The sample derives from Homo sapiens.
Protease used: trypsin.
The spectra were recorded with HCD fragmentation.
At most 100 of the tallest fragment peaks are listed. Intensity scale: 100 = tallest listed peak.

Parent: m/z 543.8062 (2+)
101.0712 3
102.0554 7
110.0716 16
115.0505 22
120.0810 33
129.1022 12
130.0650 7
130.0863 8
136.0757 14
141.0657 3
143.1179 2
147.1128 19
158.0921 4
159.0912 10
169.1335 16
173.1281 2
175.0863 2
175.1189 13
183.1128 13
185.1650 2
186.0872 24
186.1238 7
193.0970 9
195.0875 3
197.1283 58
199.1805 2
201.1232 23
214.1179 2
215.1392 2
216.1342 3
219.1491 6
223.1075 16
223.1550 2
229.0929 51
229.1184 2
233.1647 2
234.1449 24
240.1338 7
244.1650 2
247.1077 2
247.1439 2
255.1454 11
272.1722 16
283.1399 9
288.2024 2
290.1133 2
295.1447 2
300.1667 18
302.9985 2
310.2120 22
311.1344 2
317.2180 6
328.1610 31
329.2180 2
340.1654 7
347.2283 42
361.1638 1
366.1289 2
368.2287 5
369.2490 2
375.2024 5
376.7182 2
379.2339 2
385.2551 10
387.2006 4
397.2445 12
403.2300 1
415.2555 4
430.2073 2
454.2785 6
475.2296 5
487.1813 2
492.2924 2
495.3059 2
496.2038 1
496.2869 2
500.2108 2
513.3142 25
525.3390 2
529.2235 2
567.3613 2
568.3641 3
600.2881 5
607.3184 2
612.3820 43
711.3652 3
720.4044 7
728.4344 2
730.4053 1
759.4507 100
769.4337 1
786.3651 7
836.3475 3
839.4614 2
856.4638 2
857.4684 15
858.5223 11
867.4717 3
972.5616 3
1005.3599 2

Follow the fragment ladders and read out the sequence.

Precursor (2+) at m/z 543.8062: neutral mass 1085.598 Da.

Start at 19.018 (water plus a proton) and follow the y series from the C-terminus:
y1 175.1189: +156.1011 = R
y2 272.1722: +97.0533 = P
y3 385.2551: +113.0829 = L/I
y4 513.3142: +128.0591 = Q
y5 612.3820: +99.0678 = V
y6 759.4507: +147.0687 = F
y7 858.5223: +99.0716 = V
y8 972.5616: +114.0393 = N
Beyond the last y ion, up to the whole peptide (MH+): 114.04 = a mass that would fit N, or G + G

b ladder (N-terminus first), start = proton (1.007):
b? 115.0505: +114.0432 = a mass that would fit N, or G + G
b? 229.0929: +114.0424 = N
b? 328.1610: +99.0681 = V
b? 475.2296: +147.0686 = F

Sequence with mass gaps: [114.0432 Da]NVFVQLPR. L is written for L/I.

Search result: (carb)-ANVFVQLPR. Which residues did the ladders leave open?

- (carb)-A: calculated 114.043, observed 114.0432
Its calculated mass is 1085.598 Da, and the precursor gives 1085.598.

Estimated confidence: high
Annotation: {"Imm-Q": 101.0712, "b1+": 115.0505, "Imm-F": 120.0810, "y1-NH3+": 158.0921, "y1+": 175.1189, "internal-NV-CO": 186.1238, "internal-NV": 214.1179, "internal-VF-CO": 219.1491, "b2+": 229.0929, "internal-VF": 247.1439, "y2-NH3+": 255.1454, "y2+": 272.1722, "a3+": 300.1667, "b3-NH3+": 311.1344, "b3+": 328.1610, "y3-NH3+": 368.2287, "internal-FVQ": 375.2024, "y3+": 385.2551, "b4+": 475.2296, "y4-H2O+": 495.3059, "y4-NH3+": 496.2869, "y4+": 513.3142, "y5+": 612.3820, "y6+": 759.4507, "y7+": 858.5223, "y8+": 972.5616}